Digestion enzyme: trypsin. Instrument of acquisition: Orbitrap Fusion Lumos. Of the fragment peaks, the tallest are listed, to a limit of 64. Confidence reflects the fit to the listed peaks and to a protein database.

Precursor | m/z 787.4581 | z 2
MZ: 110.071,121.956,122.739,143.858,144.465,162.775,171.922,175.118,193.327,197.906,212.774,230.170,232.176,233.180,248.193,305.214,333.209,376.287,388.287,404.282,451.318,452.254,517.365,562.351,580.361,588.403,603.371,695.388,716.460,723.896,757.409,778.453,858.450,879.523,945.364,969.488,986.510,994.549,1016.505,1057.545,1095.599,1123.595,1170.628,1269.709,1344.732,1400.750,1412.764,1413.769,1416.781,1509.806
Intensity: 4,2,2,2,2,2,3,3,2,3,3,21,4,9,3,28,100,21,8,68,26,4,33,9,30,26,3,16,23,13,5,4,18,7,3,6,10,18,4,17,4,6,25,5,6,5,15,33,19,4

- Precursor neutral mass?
  1572.902 Da, from (m/z − 1.00728) × 2.

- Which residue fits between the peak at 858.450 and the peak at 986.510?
  The observed gap, 128.060, agrees with the residue mass of glutamine (Q), 128.059.

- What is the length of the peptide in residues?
  Number of residues: 8.

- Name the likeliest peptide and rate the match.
  [TMTpro]-VLAQYDEK[TMTpro]
Reliability: 99%

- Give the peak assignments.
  {"tag ion": 305.214, "a1": 376.287, "b1": 404.282, "y1": 451.318, "b2": 517.365, "y2-H2O": 562.351, "y2": 580.361, "b3": 588.403, "y3": 695.388, "b4": 716.460, "prec-H2O^2": 778.453, "y4": 858.450, "b5": 879.523, "y5-NH3": 969.488, "y5": 986.510, "b6": 994.549, "y6": 1057.545, "a7": 1095.599, "b7": 1123.595, "y7": 1170.628}